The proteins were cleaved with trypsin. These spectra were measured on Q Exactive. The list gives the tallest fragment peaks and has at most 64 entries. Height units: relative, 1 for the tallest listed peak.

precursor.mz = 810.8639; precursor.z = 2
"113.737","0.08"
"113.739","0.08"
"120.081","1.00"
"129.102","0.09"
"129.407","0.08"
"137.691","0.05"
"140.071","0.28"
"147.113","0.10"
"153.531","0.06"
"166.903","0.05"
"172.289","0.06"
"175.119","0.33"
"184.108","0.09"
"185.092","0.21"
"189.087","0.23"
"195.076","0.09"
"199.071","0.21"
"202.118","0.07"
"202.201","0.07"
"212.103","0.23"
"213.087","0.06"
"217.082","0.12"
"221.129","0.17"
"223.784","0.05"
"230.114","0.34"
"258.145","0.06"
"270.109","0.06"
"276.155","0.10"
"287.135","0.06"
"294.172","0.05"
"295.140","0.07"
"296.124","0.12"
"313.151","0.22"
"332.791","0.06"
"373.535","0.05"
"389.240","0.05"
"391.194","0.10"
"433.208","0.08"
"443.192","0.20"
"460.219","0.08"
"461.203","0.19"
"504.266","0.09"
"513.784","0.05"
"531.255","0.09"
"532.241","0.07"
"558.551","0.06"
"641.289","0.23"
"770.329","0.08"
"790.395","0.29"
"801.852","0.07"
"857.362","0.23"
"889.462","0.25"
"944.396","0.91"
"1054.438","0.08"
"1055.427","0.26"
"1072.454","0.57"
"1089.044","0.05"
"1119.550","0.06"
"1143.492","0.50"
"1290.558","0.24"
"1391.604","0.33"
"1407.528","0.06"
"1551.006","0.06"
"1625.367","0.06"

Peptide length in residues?
The peptide is 14 residues long.

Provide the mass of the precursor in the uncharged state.
1619.713 Da, where the mass equals 2 times (m/z − 1.00728).

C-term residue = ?
Residue: arginine (R).

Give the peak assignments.
175.119 [y1+]; 391.194 [y3+]; 641.289 [y5+]; 770.329 [y6+]; 857.362 [y7+]; 944.396 [y8+]; 1072.454 [y9+]; 1143.492 [y10+]; 1290.558 [y11+]; 1391.604 [y12+]; 230.114 [b2+]; 287.135 [y2-NH3+]; 1054.438 [y9-H2O+]; 1055.427 [y9-NH3+]; 212.103 [b2-H2O+]; 213.087 [b2-NH3+]; 313.151 [b3-H2O+]; 460.219 [b4-H2O+]; 461.203 [b4-NH3+]; 531.255 [b5-H2O+]; 532.241 [b5-NH3+]; 202.118 [a2+]; 801.852 [p-H2O++]; 189.087 [internal-SE-CO]; 199.071 [internal-SE-H2O]; 217.082 [internal-SE]; 120.081 [imm(F)]

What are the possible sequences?
QTTFAQSSESYSER
How sure: very high, 99%
Could also be: none in contention